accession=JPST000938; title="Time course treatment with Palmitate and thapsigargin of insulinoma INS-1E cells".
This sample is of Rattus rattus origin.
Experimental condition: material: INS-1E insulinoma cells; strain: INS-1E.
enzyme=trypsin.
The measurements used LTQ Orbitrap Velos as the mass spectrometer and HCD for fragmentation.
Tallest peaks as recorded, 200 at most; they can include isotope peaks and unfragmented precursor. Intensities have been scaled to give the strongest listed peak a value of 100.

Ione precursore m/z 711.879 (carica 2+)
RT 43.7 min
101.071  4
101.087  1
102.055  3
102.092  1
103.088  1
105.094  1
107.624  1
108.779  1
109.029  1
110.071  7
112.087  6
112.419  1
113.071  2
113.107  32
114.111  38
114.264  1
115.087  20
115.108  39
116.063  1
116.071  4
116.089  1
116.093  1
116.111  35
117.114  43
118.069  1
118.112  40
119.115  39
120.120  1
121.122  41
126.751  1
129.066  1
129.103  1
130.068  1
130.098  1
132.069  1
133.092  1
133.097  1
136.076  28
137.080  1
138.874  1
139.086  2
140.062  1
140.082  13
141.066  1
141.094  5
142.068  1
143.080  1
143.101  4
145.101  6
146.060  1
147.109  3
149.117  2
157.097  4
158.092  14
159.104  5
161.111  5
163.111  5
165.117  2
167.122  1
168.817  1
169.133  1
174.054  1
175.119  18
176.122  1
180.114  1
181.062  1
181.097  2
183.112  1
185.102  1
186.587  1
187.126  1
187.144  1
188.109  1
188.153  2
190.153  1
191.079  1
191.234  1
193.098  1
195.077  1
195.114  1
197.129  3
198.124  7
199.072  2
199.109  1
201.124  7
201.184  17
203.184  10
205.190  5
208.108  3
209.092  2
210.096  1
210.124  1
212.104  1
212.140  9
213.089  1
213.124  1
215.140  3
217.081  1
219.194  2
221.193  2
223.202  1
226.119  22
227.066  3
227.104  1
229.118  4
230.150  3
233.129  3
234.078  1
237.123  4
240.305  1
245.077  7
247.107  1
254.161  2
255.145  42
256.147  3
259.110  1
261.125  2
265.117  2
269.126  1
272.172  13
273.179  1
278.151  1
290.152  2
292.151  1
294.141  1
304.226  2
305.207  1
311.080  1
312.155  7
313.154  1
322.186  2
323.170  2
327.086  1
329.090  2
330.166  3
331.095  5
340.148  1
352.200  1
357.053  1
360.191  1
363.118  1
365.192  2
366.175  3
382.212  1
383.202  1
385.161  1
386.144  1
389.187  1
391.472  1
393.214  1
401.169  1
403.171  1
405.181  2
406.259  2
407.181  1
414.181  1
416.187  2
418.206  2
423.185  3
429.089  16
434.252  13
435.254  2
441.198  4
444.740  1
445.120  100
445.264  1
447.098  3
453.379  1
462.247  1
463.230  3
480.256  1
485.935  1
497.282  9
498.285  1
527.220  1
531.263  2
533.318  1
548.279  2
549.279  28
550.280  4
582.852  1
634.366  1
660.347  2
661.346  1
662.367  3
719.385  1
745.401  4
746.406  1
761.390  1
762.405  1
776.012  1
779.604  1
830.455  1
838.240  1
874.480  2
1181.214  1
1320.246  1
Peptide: (itraq8)-EDITYPQPR
Estimated confidence: 99%
Calculated mass: 1421.7457 Da | Backbone bonds with an ion: 7 of 8 | Order not shown by the fragments: P6-Q7
Peak assignments:
175.119 → y1
272.172 → y2
497.282 → y4
660.347 → y5
761.390 → y6
874.480 → y7
434.252 → b1
549.279 → b2
662.367 → b3
158.092 → y1-NH3
254.161 → y2-H2O
255.145 → y2-NH3
383.202 → y3-NH3
480.256 → y4-NH3
745.401 → b4-H2O
406.259 → a1
634.366 → a3
312.155 → int(DIT-H2O)
323.170 → int(PQP)
330.166 → int(DIT)
389.187 → int(YPQ)
101.071 → immonium Q
102.055 → immonium E
112.087 → immonium R-NH3
136.076 → immonium Y
113.107 → tag reporter
114.111 → tag reporter
115.108 → tag reporter
116.111 → tag reporter
117.114 → tag reporter
118.112 → tag reporter
119.115 → tag reporter
120.120 → tag reporter
121.122 → tag reporter
137.080 → immonium Y 13C
176.122 → y1 13C
256.147 → y2-NH3 13C
273.179 → y2 13C
313.154 → int(DIT-H2O) 13C
435.254 → b1 13C
498.285 → y4 13C
550.280 → b2 13C
661.346 → y5 13C
746.406 → b4-H2O 13C
762.405 → y6 13C